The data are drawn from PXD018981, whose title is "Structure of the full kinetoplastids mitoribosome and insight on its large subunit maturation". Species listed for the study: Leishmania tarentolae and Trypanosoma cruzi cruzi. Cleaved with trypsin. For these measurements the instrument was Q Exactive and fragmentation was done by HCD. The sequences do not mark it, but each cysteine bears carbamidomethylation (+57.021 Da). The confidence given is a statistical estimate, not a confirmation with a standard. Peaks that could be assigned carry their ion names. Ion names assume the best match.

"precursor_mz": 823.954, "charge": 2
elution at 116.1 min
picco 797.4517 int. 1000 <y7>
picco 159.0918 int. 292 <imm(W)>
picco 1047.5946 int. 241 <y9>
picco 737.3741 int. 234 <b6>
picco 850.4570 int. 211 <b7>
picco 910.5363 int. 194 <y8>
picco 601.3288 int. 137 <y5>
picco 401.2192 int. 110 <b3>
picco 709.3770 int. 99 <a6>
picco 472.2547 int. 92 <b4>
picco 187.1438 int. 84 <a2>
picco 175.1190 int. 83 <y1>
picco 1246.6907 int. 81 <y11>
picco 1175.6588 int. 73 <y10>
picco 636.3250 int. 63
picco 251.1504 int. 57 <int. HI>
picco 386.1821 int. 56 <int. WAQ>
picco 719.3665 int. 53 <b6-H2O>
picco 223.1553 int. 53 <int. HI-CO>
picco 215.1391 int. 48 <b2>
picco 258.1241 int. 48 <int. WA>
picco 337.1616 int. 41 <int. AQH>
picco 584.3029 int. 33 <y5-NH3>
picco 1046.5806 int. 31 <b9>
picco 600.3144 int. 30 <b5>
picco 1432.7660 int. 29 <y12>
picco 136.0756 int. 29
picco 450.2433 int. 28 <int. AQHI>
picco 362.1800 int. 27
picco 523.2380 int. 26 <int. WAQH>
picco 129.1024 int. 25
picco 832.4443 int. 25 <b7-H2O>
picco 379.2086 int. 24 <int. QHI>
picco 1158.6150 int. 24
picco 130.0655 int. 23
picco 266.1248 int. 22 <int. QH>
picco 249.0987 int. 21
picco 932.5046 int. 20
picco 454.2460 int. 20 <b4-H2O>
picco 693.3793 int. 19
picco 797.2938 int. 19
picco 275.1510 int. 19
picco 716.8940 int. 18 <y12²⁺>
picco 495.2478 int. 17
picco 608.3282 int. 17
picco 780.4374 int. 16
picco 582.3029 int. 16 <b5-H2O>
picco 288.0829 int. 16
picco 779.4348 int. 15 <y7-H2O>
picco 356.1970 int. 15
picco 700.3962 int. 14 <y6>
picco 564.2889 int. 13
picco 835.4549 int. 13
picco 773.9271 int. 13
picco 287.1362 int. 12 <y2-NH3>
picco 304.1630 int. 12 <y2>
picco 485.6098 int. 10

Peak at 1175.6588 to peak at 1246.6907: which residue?
The interval measures 71.0319 and matches alanine (A), residue mass 71.0371.

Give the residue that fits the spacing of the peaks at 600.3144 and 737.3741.
Gap: 137.0597 | Match: histidine (H) | Residue mass: 137.0589

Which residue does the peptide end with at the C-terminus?
Arginine, R.

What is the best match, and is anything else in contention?
TLWAQHIPVPSLER, probability 0.99

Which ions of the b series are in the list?
b2, b3, b4, b5, b6, b7 and b9.

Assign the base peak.
m/z 797.4517 is due to y7, that is, the last 7 residues (PVPSLER), charge 1+.

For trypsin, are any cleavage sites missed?
None.